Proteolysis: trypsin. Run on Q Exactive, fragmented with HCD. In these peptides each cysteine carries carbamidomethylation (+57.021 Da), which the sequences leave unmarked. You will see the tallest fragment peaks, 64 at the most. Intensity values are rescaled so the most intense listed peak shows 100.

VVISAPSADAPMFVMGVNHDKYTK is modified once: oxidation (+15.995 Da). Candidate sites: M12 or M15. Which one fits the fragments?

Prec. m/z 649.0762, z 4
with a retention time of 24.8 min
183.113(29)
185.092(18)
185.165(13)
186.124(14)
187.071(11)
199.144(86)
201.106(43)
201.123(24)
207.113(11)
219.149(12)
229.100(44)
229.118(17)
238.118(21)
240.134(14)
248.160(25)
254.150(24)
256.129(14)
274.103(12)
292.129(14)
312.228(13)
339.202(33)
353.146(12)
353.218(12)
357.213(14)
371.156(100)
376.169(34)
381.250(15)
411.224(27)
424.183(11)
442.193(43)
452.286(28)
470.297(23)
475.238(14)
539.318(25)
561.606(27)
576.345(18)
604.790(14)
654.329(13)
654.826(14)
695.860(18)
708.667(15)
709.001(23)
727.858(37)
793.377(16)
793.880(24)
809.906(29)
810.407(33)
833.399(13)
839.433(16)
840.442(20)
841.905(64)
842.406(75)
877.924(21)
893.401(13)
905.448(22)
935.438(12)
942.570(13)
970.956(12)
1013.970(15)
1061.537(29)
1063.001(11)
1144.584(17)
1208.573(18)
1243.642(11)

The residue carrying it is M15: VVISAPSADAPMFVM[Oxidation]GVNHDKYTK. The modification must be on M15, not on M12, to fit y10(2+) at 604.790, y12(2+) at 727.858 and y10 at 1208.573.

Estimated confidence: 0.99
Peak identities: 248.16 y2 +TK; 411.22 y3 +Y; 539.32 y4 +K; 905.45 y7 +NHD; 1061.54 y9 +GV; 1208.57 y10 +M[Oxidation]; 604.79 y10(2+); 654.33 y11(2+) +V; 727.86 y12(2+) +F; 793.38 y13(2+) +M; 841.91 y14(2+) +P; 561.61 y14(3+); 1013.97 y18(2+); 708.67 y19(3+) +P; 199.14 b2 +VV; 312.23 b3 +I; 470.30 b5 +SA; 840.44 b9; 1243.64 y11-CH4SO; 695.86 y12-CH4SO(2+); 809.91 y14-CH4SO(2+); 833.40 y14-NH3(2+); 381.25 b4-H2O; 452.29 b5-H2O; 238.12 int(SAP-H2O); 256.13 int(SAP); 274.10 int(SAD); 371.16 int(PSAD); 376.17 int(PMF); 442.19 int(PSADA); 475.24 int(PMFV); 654.83 y11(2+) iso1; 709.00 y19(3+) iso1; 793.88 y13(2+) iso1; 810.41 y14-CH4SO(2+) iso1; 842.41 y14(2+) iso1